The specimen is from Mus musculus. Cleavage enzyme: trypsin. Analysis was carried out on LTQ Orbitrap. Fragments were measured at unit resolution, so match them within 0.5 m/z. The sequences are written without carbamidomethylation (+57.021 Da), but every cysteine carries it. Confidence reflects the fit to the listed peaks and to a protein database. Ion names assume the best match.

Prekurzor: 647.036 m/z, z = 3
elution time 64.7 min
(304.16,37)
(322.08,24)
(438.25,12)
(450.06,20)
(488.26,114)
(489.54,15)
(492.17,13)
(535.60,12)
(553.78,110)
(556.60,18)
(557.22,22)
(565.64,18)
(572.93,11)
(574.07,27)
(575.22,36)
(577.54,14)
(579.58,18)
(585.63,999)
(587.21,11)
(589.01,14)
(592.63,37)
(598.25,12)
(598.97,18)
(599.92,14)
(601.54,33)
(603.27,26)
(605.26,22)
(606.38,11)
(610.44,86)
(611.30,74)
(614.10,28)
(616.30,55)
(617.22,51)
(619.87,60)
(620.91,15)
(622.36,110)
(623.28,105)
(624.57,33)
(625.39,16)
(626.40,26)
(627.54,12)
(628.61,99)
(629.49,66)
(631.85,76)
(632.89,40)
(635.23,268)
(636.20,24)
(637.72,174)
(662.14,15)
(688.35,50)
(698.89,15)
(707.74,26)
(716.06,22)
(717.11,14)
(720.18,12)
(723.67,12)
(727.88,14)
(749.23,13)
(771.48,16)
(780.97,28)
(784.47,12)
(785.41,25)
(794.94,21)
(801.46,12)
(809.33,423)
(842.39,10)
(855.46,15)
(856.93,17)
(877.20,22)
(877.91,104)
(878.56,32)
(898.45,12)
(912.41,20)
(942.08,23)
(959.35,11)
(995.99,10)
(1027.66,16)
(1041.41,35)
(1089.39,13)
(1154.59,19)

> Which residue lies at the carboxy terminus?
Arginine [R].

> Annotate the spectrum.
488.26 is y4, 622.36 is y5 +K[Label:13C(6)], 785.41 is y6 +Y, 780.97 is y12²⁺, 809.33 is y13²⁺ +G, 877.91 is y14²⁺ +H, 585.63 is y14³⁺, 322.08 is b3 +ALH, 1041.41 is b9, 605.26 is y5-NH3, 304.16 is b3-H2O, 606.38 is y5-NH3 iso1

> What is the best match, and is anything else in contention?
ALHGEQYLELYK[Label:13C(6)]PLPR[Label:13C(6)] (prob. 0.99)

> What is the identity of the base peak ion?
m/z: 585.63 | Ion: y14³⁺ | Description: the last 14 residues (HGEQYLELYKPLPR), charge 3+

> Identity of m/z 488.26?
It is y4 at m/z 488.26: the last 4 residues (PLPR), charge 1+.